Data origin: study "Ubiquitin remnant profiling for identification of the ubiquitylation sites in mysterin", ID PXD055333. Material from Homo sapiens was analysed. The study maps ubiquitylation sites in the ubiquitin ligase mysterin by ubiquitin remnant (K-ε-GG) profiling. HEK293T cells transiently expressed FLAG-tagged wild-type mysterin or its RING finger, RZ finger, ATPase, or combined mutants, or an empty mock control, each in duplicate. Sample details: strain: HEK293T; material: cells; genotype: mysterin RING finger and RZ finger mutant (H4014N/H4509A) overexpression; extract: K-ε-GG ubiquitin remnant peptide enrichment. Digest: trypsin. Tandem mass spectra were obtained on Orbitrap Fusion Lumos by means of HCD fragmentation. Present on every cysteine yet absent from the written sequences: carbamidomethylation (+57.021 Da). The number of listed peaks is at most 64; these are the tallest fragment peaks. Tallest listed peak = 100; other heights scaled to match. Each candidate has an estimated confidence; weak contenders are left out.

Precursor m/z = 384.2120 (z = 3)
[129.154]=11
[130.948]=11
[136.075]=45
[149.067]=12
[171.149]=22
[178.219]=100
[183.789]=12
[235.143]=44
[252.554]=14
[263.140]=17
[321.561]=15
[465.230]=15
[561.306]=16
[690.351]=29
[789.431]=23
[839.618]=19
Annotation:
136.075	imm(Y)
235.143	a2
263.140	b2
561.306	y4
690.351	y5
789.431	y6
Rank 1: VYVVEGSK[GG]R
Conf.: confident, 99%
Alternatives: none in contention
Modifications: a diglycine remnant of ubiquitin on K8
Precursor mass error: -0.0 ppm
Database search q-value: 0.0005
Source protein: CAAX prenyl protease 1 homolog (ZMPSTE24, O75844)
Protein positions: 252-260